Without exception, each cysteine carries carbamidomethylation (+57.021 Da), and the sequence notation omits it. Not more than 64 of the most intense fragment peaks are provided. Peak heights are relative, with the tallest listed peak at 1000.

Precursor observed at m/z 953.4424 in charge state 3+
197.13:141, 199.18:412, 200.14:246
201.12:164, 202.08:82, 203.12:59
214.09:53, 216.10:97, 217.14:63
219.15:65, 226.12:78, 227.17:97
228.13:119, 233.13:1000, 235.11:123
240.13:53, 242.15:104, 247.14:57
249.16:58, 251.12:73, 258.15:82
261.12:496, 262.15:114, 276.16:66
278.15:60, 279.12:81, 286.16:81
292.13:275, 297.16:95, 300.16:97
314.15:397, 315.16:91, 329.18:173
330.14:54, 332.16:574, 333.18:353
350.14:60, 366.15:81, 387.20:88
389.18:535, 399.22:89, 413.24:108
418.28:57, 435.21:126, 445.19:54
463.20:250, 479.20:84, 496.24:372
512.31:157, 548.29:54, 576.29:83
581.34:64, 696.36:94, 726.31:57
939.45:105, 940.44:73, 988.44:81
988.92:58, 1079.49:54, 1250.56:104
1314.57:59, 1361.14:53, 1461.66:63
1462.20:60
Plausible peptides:
1) IIPSFMIQGGDFTHGNGM[Oxidation]GGESIYGEK, probability 80%
2) IIPSFMIQGGDFTHGNGM[Oxidation]GGESIYGQ[Deamidated]K, probability 5%
The fragments do not clearly separate these candidates.
Neutral mass: 2857.305 Da
Assigned peaks under the best match: 276.16 y2; 333.18 y3; 496.24 y4; 696.36 y6; 939.45 y9; 1314.57 y13; 726.31 y14 2+; 227.17 b2; 258.15 y2-H2O; 315.16 y3-H2O; 199.18 a2

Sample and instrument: Digestion: trypsin. Peptide fragmentation: HCD.